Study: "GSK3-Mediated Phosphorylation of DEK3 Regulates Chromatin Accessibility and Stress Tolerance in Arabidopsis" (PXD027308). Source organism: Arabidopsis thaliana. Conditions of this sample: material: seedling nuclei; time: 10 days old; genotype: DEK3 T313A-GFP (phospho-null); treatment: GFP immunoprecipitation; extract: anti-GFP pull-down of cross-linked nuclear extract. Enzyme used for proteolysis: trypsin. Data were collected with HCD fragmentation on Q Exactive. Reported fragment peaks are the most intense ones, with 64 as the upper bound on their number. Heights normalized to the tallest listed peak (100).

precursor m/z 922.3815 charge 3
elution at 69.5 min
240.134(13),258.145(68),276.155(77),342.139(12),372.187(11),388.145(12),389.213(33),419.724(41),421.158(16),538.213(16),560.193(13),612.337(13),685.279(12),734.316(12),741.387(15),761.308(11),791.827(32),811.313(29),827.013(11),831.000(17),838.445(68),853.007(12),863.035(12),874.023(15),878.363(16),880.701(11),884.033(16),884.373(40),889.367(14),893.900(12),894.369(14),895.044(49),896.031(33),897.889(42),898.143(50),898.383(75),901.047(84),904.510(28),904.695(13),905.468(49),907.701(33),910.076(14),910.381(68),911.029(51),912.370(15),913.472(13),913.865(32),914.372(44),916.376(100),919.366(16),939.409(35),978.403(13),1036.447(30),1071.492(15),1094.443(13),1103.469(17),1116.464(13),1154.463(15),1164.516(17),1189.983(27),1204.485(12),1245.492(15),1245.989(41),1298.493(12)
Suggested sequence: DGNTGDIKEEGTLVDEDKGTDM[Oxidation]DEK and a calcium ion in place of two protons (+37.947 Da), position not fixed by the fragments
Reliability: toss-up, 40%
Other candidates: none
Measured neutral mass: 2764.123 Da
Peak annotations:
- 258.145: y2-H2O
- 276.155: y2
- 388.145: b4
- 538.213: y4
- 560.193: b6
- 734.316: b14++
- 791.827: b15++
- 811.313: y7
- 827.013: y22+++
- 884.033: y24+++
- 884.373: y24+++ 13C
- 901.047: precursor-CH4SO+++
- 913.865: b17++
- 914.372: b17++ 13C
- 916.376: precursor-H2O+++
- 939.409: y8
- 1103.469: y19++
- 1245.492: b23++
- 1245.989: b23++ 13C
- 1298.493: y11